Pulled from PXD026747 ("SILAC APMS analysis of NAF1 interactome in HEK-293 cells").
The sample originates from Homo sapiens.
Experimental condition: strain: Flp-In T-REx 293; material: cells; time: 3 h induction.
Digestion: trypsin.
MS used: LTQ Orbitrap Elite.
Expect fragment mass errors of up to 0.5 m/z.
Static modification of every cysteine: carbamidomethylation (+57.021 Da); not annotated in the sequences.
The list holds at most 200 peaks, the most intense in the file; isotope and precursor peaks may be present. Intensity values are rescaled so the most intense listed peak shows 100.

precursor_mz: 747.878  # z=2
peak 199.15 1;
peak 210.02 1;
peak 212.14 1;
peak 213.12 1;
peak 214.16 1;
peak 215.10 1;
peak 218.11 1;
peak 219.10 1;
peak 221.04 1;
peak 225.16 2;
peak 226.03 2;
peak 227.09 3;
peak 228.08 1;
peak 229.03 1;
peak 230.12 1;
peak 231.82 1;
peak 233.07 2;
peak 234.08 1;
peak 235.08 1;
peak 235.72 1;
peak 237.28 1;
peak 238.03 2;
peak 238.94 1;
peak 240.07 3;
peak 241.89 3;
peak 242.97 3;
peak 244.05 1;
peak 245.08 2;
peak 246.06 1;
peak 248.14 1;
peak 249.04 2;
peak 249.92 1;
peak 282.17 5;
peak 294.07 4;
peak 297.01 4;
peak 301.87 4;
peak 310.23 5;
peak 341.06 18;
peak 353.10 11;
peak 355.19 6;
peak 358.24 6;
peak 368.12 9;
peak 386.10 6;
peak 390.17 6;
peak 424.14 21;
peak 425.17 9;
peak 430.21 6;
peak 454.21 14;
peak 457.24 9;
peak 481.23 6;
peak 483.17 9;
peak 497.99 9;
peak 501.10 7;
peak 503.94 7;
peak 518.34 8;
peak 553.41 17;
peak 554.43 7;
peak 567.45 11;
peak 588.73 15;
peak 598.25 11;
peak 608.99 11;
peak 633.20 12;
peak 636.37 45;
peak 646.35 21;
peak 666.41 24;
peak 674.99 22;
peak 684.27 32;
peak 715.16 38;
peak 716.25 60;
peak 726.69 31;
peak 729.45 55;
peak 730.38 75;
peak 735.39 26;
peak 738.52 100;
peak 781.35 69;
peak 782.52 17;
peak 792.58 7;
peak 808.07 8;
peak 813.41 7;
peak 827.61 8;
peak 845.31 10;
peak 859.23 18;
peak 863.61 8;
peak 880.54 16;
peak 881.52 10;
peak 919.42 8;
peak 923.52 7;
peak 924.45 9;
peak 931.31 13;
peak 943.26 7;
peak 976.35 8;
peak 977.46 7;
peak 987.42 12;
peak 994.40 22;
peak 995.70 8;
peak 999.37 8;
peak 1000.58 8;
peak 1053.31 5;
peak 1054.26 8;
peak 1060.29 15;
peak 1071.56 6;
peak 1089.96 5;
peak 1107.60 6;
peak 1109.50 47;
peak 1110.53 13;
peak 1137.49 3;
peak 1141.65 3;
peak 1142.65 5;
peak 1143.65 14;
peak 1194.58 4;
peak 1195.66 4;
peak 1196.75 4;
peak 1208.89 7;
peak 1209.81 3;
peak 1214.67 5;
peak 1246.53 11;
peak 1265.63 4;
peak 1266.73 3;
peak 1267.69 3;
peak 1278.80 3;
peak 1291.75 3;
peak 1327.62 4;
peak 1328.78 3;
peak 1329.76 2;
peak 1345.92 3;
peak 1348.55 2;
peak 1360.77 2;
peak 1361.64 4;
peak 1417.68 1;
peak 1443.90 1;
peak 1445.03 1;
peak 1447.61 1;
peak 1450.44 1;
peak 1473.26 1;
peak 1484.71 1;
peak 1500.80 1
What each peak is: 282.17 = y2; 353.10 = y3; 424.14 = y4; 553.41 = y5; 666.41 = y6; 781.35 = y7; 880.54 = y8; 994.40 = y9; 497.99 = y9^2; 1109.50 = y10; 1265.63 = y12; 633.20 = y12^2; 684.27 = y13^2; 386.10 = b5; 501.10 = b6; 1071.56 = b11; 1142.65 = b12; 674.99 = y13-H2O^2; 368.12 = b5-H2O; 483.17 = b6-H2O; 598.25 = b7-NH3; 924.45 = b10-H2O; 1053.31 = b11-H2O; 1195.66 = b13-H2O; 358.24 = a5; 738.52 = precursor-H2O^2; 554.43 = y5 iso1; 782.52 = y7 iso1; 881.52 = y8 iso1; 1110.53 = y10 iso1; 1196.75 = b13-H2O iso1; 1266.73 = y12 iso1
Putative IDs:
  AGTGVDNVDLEAATR(+6)	99%
PTMs: a heavy SILAC label on R15; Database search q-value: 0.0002; Order not shown by the fragments: A1-G2, G4-V5, T14-R15